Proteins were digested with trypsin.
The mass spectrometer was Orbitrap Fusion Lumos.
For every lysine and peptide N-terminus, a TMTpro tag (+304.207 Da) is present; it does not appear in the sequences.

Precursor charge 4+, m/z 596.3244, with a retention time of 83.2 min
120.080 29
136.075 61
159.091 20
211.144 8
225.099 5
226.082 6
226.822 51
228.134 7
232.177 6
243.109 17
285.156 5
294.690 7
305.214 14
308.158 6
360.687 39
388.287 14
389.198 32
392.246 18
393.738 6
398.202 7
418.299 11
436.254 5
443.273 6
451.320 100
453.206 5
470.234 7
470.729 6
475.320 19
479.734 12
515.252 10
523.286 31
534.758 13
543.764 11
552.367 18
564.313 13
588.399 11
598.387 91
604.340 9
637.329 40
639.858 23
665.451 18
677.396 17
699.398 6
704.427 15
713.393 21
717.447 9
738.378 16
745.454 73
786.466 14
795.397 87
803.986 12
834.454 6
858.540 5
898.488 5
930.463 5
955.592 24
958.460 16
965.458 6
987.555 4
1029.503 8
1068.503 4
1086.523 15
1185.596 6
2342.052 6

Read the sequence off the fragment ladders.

Taking the precursor at m/z 596.3244 with its charge of 4+, we get a neutral mass of 2381.268 Da.

y ions read from the C-terminal end; the starting point is water plus a proton (19.018):
y1 451.320: +432.302 = K(+304.21)
y2 598.387: +147.067 = F
y3 745.454: +147.067 = F
y4 858.540: +113.086 = L/I
y5 955.592: +97.052 = P
Subtracting the last y ion from MH+: 1426.68 = an open gap

Here is the b series, read from the N-terminus and starting from a proton (1.007):
b1 392.246: +391.239 = S with the terminal +304.21
b2 523.286: +131.040 = M
b3 637.329: +114.043 = N
b4 738.378: +101.049 = T
b5 795.397: +57.019 = G
b6 958.460: +163.063 = Y
b7 1029.503: +71.043 = A
b8 1086.523: +57.020 = G
b9 1185.596: +99.073 = V

b 1185.596 plus y 955.592 differs from the neutral mass plus two protons by 242.10 = tentatively N + Q, order unknown

Partial sequence: SMNTGYAGV[242.10]PLFFK. L stands for leucine or isoleucine, which have the same mass.

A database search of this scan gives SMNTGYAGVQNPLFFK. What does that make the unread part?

242.10 = QN (calculated 242.102)
Peptide mass: 2381.270 Da (calculated).

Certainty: 0.99
Ion assignments: Imm-F (120.08), Imm-Y (136.08), int(PL) (211.14), int(VQ) (228.13), int(QN) (243.11), int(GVQ) (285.16), cleaved tag (305.21), b1 (392.25), y1 (451.32), b2 (523.29), y2 (598.39), b3 (637.33), y9++ (677.40), b4 (738.38), y3 (745.45), b5 (795.40), y4 (858.54), a6 (930.46), y5 (955.59), b6 (958.46), b7 (1029.50), b8-H2O (1068.50), b8 (1086.52), b9 (1185.60)